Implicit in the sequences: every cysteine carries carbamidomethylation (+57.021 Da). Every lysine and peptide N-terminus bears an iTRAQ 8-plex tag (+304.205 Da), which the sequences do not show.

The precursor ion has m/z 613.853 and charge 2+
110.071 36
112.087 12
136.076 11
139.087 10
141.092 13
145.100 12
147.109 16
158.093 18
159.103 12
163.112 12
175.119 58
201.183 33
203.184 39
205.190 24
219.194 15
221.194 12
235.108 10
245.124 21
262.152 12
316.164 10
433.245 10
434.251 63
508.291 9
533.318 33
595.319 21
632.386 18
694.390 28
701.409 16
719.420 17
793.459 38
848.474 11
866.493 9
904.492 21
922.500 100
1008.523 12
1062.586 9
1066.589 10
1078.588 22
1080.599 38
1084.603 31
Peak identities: y1 = 175.119, y2 = 262.152, y4 = 508.291, y5 = 595.319, y6 = 694.390, y7 = 793.459, b1 = 434.251, b2 = 533.318, b3 = 632.386, b4 = 719.420, b5 = 866.493, y1-NH3 = 158.093, y2-NH3 = 245.124, b4-H2O = 701.409, b5-H2O = 848.474, int(SF) = 235.108, int(VVSF) = 433.245, immonium R-NH3 = 112.087
Possible sequences:
#1 EVVSFVSR, very high, 99%
Modified residues: only the fixed ones
Elemental formula: C48[13C]7H91N14[15N]O16
Calculated monoisotopic mass: 1225.6973 Da
Intensity explained: 45%
Backbone bonds with an ion: 7 of 7
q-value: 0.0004
Observed mass: 1225.691 Da
Stretches of unproven order: none

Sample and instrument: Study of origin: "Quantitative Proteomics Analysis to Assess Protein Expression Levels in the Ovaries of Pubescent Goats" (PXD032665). The sample derives from Capra hircus. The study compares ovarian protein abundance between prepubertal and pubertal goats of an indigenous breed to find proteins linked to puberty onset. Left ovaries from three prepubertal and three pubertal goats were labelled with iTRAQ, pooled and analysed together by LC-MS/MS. Sample conditions: strain: Anhui white goat; material: ovary; itraq mix: prepubertal and pubertal ovaries. Digestion protease: trypsin. Tandem mass spectra were obtained on Q Exactive HF.